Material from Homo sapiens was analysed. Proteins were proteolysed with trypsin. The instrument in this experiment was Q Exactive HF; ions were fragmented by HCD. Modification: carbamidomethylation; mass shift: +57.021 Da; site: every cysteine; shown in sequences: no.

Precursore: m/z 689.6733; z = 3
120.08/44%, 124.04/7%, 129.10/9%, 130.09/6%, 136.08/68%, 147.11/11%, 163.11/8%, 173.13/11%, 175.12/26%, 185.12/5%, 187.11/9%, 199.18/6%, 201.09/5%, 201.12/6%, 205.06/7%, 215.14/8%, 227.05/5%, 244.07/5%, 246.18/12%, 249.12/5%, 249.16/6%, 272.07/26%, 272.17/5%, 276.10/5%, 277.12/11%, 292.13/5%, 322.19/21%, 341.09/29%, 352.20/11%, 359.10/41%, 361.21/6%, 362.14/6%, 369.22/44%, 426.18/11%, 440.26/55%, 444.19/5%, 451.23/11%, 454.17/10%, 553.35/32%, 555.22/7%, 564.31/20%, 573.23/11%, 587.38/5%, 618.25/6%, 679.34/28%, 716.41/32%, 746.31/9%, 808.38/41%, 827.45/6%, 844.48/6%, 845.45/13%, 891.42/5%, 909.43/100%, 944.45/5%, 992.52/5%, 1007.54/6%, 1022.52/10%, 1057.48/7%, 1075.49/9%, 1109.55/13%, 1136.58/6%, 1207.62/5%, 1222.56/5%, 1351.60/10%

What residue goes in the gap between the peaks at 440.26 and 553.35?
Gap: 113.09 | Match: leucine or isoleucine (L/I) | Residue mass: 113.08

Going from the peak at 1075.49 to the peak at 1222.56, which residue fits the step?
Measured gap 147.07 versus residue mass 147.07: a match to phenylalanine (F).

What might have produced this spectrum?
GM[+15.9949]LSTHLTSMFEYLAPPR (0.98)

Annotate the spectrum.
120.08 [Imm-F] | 136.08 [Imm-Y] | 173.13 [LS-CO internal] | 175.12 [y1] | 185.12 [y3 2+] | 201.12 [LS internal] | 205.06 [b2] | 215.14 [LT internal] | 249.12 [FE-CO internal] | 272.17 [y2] | 277.12 [FE internal] | 352.20 [y3-NH3] | 369.22 [y3] | 440.26 [y4] | 553.35 [y5] | 716.41 [y6] | 827.45 [y7-H2O] | 845.45 [y7] | 944.45 [b9] | 992.52 [y8] | 1057.48 [b10-H2O] | 1075.49 [b10] | 1222.56 [b11] | 1351.60 [b12]

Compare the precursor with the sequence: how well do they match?
The m/z should be 689.6728 in theory, so the error is +0.8 ppm.

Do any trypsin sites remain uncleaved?
Count: 0.

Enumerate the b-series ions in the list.
b2, b9, b10, b11 and b12.

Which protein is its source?
Cyclin-dependent kinase 9 (CDK9, P50750), residues 326 to 343.